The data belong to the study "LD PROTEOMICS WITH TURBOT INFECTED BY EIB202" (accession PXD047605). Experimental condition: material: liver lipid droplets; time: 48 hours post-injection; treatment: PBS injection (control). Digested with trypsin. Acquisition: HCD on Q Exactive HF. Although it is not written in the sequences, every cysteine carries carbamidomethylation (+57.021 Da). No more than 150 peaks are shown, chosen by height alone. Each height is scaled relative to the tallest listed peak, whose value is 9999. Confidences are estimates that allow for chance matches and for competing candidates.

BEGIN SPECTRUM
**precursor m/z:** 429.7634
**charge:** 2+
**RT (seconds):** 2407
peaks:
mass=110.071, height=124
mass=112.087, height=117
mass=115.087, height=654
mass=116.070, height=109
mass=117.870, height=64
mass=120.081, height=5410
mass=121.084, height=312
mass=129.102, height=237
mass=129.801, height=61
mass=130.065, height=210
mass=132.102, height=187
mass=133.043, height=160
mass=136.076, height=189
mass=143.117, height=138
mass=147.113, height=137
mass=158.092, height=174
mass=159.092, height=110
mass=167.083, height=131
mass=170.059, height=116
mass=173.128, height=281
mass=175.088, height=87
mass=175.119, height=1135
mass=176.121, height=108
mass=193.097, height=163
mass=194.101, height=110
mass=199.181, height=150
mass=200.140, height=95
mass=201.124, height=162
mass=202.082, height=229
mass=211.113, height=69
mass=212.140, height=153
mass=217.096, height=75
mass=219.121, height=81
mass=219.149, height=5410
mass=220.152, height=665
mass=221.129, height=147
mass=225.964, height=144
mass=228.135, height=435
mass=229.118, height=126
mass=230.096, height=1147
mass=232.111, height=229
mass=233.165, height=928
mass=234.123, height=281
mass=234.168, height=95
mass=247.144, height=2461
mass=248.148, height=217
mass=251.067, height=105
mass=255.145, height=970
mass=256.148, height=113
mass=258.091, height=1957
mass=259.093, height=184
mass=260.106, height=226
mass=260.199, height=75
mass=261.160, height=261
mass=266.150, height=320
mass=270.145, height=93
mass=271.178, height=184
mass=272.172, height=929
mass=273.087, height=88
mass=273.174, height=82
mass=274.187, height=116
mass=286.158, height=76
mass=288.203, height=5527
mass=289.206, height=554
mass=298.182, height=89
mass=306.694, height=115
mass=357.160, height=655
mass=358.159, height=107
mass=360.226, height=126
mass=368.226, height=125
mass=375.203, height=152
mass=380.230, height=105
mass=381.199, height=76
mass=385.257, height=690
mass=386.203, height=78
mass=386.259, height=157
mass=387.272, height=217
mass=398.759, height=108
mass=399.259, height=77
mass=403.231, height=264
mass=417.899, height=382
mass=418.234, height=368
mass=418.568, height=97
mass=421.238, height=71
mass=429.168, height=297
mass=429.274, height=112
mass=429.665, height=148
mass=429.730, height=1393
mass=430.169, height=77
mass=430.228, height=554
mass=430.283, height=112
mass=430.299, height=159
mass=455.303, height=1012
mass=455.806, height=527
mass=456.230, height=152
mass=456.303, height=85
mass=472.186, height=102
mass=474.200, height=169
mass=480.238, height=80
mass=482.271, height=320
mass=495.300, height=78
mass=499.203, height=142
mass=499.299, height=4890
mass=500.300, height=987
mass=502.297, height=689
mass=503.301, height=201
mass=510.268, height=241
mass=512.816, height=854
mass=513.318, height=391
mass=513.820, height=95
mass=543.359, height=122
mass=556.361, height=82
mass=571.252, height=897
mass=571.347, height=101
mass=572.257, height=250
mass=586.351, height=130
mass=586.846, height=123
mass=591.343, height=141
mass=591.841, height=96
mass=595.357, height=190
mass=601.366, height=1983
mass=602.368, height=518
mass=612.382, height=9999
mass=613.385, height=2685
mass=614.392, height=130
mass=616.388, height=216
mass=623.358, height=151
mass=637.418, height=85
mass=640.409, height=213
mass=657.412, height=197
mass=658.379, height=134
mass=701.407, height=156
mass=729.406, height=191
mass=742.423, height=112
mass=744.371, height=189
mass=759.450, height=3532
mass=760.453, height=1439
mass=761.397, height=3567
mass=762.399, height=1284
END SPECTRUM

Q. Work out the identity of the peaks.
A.
612.382 y5
120.081 immonium F
219.149 a2
499.299 y4
759.450 y6
613.385 y5 M+1
247.144 b2
760.453 y6 M+1
175.119 y1
500.300 y4 M+1
255.145 y2-NH3
272.172 y2
233.165 internal FI-CO
385.257 y3
220.152 a2 M+1
228.135 internal IN
482.271 y4-NH3
121.084 immonium F M+1
261.160 internal FI
248.148 b2 M+1
595.357 y5-NH3
158.092 y1-NH3
386.259 y3 M+1
375.203 internal FIN
614.392 y5 M+2
360.226 b3
368.226 y3-NH3
112.087 immonium R-NH3
306.694 y5²⁺
256.148 y2-NH3 M+1
742.423 y6-NH3
176.121 y1 M+1
380.230 y6²⁺
200.140 internal IN-CO
234.168 internal FI-CO M+1
298.182 y5-NH3²⁺
273.174 y2 M+1

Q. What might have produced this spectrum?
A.
- VFINLPR: fairly high, 95%